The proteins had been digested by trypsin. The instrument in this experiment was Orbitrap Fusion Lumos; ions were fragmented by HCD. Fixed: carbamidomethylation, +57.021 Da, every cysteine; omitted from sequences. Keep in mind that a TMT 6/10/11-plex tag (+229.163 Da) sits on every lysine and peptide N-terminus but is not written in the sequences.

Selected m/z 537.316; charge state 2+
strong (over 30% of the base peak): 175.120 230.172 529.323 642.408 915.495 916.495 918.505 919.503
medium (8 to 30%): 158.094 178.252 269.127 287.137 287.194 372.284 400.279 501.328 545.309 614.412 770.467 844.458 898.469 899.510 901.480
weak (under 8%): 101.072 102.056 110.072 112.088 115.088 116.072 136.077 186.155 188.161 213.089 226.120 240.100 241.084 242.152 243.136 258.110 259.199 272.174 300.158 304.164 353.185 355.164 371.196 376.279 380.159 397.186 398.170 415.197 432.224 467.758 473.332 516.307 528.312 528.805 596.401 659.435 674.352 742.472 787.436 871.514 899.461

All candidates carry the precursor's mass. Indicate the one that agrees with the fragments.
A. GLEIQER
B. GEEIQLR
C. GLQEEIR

Candidate A, GLEIQER. Number of matched b and y ions: 12 for A, 4 for B and 6 for C.

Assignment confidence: near certain, 99%
Explained peaks: 101.07 is Imm-Q, 102.06 is Imm-E, 112.09 is Imm-R-NH3, 158.09 is y1-NH3+, 175.12 is y1+, 230.17 is cleaved tag, 240.10 is QE-H2O internal, 242.15 is IQ internal, 243.14 is LE internal, 258.11 is QE internal, 259.20 is a1+, 287.14 is y2-NH3+, 287.19 is b1+, 304.16 is y2+, 353.19 is EIQ-H2O internal, 371.20 is EIQ internal, 372.28 is a2+, 400.28 is b2+, 415.20 is y3-NH3+, 432.22 is y3+, 501.33 is a3+, 528.31 is p-H2O++, 528.81 is p-NH3++, 529.32 is b3+, 545.31 is y4+, 614.41 is a4+, 642.41 is b4+, 674.35 is y5+, 742.47 is a5+, 770.47 is b5+, 787.44 is y6+, 871.51 is a6+, 899.51 is b6+